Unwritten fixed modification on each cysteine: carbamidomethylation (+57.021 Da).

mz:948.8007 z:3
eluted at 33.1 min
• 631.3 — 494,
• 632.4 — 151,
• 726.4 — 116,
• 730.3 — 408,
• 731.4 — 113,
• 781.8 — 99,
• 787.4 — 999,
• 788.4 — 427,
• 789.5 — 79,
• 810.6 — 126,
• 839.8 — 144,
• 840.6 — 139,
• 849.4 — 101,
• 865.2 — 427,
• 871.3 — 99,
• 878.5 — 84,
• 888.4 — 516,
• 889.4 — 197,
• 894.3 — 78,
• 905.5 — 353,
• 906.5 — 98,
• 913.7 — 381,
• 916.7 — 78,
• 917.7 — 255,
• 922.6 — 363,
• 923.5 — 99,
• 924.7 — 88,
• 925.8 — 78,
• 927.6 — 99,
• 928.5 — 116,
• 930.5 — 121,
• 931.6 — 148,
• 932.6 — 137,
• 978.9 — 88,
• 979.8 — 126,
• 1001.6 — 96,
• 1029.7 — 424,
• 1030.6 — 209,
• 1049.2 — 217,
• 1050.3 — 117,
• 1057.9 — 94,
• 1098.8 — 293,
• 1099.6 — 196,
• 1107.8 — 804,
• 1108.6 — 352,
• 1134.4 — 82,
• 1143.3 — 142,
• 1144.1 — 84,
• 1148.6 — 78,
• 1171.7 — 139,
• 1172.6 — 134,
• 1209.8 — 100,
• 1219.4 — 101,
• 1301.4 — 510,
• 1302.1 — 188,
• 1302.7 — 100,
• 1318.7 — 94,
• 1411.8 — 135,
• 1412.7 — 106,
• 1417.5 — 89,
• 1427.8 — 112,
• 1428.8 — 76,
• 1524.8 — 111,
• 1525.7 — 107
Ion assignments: y6 = 730.3; y7 +G = 787.4; y8 +T = 888.4; y9 +L = 1001.6; y10 +M(ox) = 1148.6; y20^2 = 1107.8; y21^2 +A = 1143.3; b6 = 631.3; b13 = 1411.8; b14 +L = 1524.8; b16^2 +TA = 849.4; b17^2 +M(ox) = 922.6; b19^2 +LT = 1029.7; b24^2 = 1301.4; y12-18 = 1302.7; b17-18^2 = 913.7; b20-18^2 = 1049.2; b6 iso1 = 632.4; y6 iso1 = 731.4; y7 iso1 = 788.4; y8 iso1 = 889.4; b13 iso1 = 1412.7; b14 iso1 = 1525.7
Possible peptides:
  YAPDLAPANEQQILTAM(ox)LTGPQNM(ox)PK (prob. 0.90)
Modified residues: oxidation on M17 and oxidation on M24 | Formula: C123H198N32O41S2 | Mass error: -1.1 ppm | Share of listed intensity explained: 55% | Backbone bonds with an ion: 10 of 25 | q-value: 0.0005 | Taxon: Mycobacterium tuberculosis | Neutral mass: 2843.380 Da

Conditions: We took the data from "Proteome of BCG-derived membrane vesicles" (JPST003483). Material from Mycobacterium tuberculosis variant bovis BCG was analysed. Recorded for this sample: strain: BCG; material: membrane vesicles; extract: SDS-PAGE in-gel tryptic digest. The proteins were cleaved with trypsin. Data acquired on LTQ Orbitrap Velos Pro. Fragments were measured at unit resolution, so match them within 0.5 m/z.